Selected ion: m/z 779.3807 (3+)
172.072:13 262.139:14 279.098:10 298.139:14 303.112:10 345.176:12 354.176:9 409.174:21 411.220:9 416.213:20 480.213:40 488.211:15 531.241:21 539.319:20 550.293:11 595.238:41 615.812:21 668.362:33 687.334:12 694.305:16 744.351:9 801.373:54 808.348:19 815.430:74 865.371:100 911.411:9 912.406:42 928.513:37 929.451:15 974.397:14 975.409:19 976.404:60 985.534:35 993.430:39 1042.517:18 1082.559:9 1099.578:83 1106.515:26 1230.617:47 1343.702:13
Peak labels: y2 at 262.139, y3 at 409.174, y4 at 480.213, y5 at 595.238, y6 at 694.305, y7 at 808.348, y8 at 865.371, y9 at 993.430, y10 at 1106.515, b5 at 539.319, b6 at 668.362, b7 at 815.430, b8 at 928.513, b9 at 985.534, b10 at 1099.578, b10++ at 550.293, b11 at 1230.617, b11++ at 615.812, b12 at 1343.702, y3-CH4SO at 345.176, y4-CH4SO at 416.213, y5-CH4SO at 531.241, y7-CH4SO at 744.351, y8-CH4SO at 801.373, y9-NH3 at 976.404, y9-H2O++ at 488.211, y10-CH4SO at 1042.517, b10-NH3 at 1082.559, int(GN) at 172.072, int(PEA) at 298.139, int(GNM) at 303.112, int(PEAI) at 411.220, int(PEAIEF) at 687.334
Putative peptide: KPEAIEFIGNMLQGNVDAM[Oxidation]DK (0.99)
PTMs: oxidation on M19 | Molecular formula: C100H162N26O34S2 | Monoisotopic mass: 2335.1188 Da | Protein: Larval serum protein 1 beta chain (Lsp1beta, P11996) | Position in protein: 424-444 | Precursor neutral mass: 2335.120 Da | Order not shown by the fragments: K1-I5, D20-K21

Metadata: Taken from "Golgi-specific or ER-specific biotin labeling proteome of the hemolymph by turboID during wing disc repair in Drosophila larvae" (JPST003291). Source species: Drosophila melanogaster. Recorded for this sample: material: larval hemolymph; genotype: fat body Mgat2-V5-TurboID (Golgi-targeted); treatment: wing disc ablation. Cleavage enzyme: trypsin. Tandem mass spectra were obtained on Q Exactive by means of HCD fragmentation.